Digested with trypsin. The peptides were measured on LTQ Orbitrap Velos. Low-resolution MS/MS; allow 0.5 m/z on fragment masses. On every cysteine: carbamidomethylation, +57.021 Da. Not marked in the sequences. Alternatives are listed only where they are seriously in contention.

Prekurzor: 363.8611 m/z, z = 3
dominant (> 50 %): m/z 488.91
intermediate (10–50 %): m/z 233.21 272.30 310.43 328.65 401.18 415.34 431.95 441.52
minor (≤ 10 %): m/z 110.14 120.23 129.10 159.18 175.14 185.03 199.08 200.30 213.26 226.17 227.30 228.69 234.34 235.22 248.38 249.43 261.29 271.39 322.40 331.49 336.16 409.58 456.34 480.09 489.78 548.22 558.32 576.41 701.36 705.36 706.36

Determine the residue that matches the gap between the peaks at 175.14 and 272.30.
Gap of 97.16 observed, consistent with residue mass 97.05 for proline (P).

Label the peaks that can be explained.
* 120.23 = F immonium
* 175.14 = y1
* 233.21 = a2
* 261.29 = b2
* 272.30 = y2
* 401.18 = y3
* 409.58 = b7^2+
* 415.34 = y7^2+
* 480.09 = y8-18^2+ or y8-17^2+
* 488.91 = y8^2+
* 701.36 = y6

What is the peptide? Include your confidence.
IFKNDAEPR
ID confidence: 0.99

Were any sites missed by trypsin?
Count: 1. Location: after K3.